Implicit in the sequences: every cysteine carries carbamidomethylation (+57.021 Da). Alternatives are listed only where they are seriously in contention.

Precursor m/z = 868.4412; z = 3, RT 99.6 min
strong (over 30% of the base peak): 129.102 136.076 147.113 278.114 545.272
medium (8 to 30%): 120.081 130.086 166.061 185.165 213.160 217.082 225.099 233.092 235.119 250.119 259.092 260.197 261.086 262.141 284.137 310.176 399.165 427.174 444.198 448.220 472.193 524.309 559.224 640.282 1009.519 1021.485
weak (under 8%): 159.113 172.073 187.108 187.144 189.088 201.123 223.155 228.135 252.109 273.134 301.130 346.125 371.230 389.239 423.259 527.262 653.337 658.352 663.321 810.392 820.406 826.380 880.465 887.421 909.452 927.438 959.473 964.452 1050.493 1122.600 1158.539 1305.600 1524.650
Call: GNYHSVSVTINATHIEQVETLYK 90%
Modifications: none
Mass error: -0.4 ppm
Protein: UPF0250 protein PMI0422 (PMI0422, B4EV03)
Location: 54-76
Organism: Proteus mirabilis
Peaks accounted for: {"y1": 147.113, "y2": 310.176, "y3": 423.259, "y4": 524.309, "y7": 880.465, "y8": 1009.519, "y9": 1122.600, "b2": 172.073, "b4": 472.193, "b5": 559.224, "y1-H2O": 129.102, "y1-NH3": 130.086, "b6-H2O": 640.282, "b8-H2O": 826.380, "b9-H2O": 927.438, "a4": 444.198, "imm(Y)": 136.076}
Probably mixed in: YNLPHNSLNFVFHGGSGSSAEEIK [z=3] - y2 260.197, b2 278.114, y3 389.239, y8 820.406, y10 964.452, y11 1021.485, y12 1158.539, y13 1305.600

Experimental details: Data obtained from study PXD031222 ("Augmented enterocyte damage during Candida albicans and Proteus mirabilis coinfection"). Organisms in this study: Candida albicans and Proteus mirabilis HI4320. Recorded for this sample: strain: HI4320; medium: KBM cell culture medium; treatment: none (unconditioned medium); time: 5 h. Proteolytic enzyme: trypsin. Instrument used: Q Exactive HF.